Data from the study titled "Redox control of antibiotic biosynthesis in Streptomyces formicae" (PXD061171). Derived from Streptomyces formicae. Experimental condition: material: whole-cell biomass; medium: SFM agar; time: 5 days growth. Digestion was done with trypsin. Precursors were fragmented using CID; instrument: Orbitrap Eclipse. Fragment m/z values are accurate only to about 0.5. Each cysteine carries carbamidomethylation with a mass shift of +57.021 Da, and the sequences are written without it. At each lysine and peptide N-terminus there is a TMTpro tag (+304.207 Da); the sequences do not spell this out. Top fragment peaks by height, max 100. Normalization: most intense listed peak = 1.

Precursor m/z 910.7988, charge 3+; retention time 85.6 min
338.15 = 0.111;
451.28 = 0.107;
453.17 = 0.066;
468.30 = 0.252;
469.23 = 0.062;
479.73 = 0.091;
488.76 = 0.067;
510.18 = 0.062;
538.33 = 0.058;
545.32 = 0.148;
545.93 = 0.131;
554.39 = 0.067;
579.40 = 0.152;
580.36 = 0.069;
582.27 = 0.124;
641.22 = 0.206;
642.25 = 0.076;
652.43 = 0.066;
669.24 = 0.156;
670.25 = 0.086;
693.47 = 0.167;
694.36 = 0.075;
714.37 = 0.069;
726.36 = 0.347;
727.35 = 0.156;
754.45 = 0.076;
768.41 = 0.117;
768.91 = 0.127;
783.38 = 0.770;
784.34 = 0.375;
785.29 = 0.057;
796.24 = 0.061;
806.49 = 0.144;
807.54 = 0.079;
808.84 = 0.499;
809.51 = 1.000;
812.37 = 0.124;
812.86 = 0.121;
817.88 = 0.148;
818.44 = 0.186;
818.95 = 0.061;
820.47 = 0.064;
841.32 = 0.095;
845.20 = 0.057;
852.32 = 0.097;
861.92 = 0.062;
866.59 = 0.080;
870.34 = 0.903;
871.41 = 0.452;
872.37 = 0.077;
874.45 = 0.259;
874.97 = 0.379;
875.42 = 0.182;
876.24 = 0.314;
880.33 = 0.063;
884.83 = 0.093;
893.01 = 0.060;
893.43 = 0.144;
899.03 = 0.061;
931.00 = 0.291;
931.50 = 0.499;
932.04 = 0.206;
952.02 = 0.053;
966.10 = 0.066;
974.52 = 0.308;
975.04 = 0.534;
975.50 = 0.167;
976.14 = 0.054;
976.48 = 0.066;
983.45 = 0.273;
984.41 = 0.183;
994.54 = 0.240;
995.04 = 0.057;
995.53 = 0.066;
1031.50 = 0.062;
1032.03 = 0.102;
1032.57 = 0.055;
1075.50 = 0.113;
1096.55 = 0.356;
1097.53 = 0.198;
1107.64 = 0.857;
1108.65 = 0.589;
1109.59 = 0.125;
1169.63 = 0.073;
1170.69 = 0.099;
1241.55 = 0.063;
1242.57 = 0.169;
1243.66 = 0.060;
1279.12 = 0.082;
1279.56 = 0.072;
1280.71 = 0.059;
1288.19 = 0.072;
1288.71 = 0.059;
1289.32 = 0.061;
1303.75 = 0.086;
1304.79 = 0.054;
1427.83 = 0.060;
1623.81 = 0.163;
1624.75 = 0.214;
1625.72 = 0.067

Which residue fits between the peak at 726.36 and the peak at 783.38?
A residue mass of 57.02, that of glycine (G), matches the observed gap of 57.02.

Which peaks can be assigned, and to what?
870.34 [y8], 1107.64 [b7], 783.38 [y7], 1108.65 [b7 M+1], 931.50 [b14++], 808.84 [b12-H2O++], 871.41 [y8 M+1], 874.97 [b13++], 784.34 [y7 M+1], 1096.55 [y10], 726.36 [y6], 974.52 [b15++], 983.45 [y9], 468.30 [b1], 994.54 [b6], 1097.53 [y10 M+1], 984.41 [y9 M+1], 693.47 [b3], 1623.81 [y15], 727.35 [y6 M+1], 669.24 [y5], 817.88 [b12++], 893.43 [b5], 806.49 [b4], 582.27 [y4], 812.37 [y15++], 768.41 [b11++], 1075.50 [b18++ or y20-NH3++], 338.15 [y2], 1032.03 [b17++], 852.32 [y8-H2O], 670.25 [y5 M+1], 1279.12 [b21++], 807.54 [b4 M+1], 694.36 [b3 M+1], 453.17 [y3], 469.23 [b1 M+1]

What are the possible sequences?
#1 YPQISTLPDDTVLISGGSEDYR	0.99

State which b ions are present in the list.
b1, b3, b4, b5, b6, b7, b11, b12, b13, b14, b15, b17 and b21.

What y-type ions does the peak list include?
y2, y3, y4, y5, y6, y7, y8, y9, y10 and y15.